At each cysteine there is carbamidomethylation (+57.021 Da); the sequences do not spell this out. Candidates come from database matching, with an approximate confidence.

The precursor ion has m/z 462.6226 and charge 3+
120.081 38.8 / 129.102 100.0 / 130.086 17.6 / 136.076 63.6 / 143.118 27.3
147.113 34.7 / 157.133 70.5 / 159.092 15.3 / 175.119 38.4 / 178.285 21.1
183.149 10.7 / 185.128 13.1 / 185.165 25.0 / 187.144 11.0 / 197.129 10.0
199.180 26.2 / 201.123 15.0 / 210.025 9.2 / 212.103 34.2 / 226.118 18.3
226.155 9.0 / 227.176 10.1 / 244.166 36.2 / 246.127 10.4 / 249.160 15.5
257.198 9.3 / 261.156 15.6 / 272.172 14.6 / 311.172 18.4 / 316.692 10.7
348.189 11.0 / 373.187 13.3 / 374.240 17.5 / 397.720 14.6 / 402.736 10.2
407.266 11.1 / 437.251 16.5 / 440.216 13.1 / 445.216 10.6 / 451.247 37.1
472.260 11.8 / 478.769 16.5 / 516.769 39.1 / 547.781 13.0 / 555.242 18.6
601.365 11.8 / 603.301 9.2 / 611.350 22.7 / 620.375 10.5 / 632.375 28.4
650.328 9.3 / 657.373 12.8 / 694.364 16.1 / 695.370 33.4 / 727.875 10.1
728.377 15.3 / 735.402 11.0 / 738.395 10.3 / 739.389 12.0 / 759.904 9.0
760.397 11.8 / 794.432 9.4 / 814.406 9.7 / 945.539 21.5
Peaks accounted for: y1 at 147.113, y2 at 261.156, y3 at 374.240, y5 at 620.375, y6 at 735.402, y8 at 945.539, y10²⁺ at 601.365, b2 at 185.128, y1-H2O at 129.102, y1-NH3 at 130.086, a2 at 157.133, Imm-F at 120.081
Assignment: AIKKPIDFVLNK
P(correct): 0.99
Mods: none
Mass error: +1.3 ppm
Backbone bonds with an ion: 7 of 11
From protein: Zinc finger protein 800 (Znf800, Q0VEE6)
Neutral mass: 1384.846 Da
Stretches of unproven order: A1-I2, P5-I6, F8-V9

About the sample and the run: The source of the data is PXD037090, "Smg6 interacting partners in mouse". Species of origin: Mus musculus. The peptides come from proteins digested with trypsin. Instrument: LTQ Orbitrap Elite (fragmentation by HCD).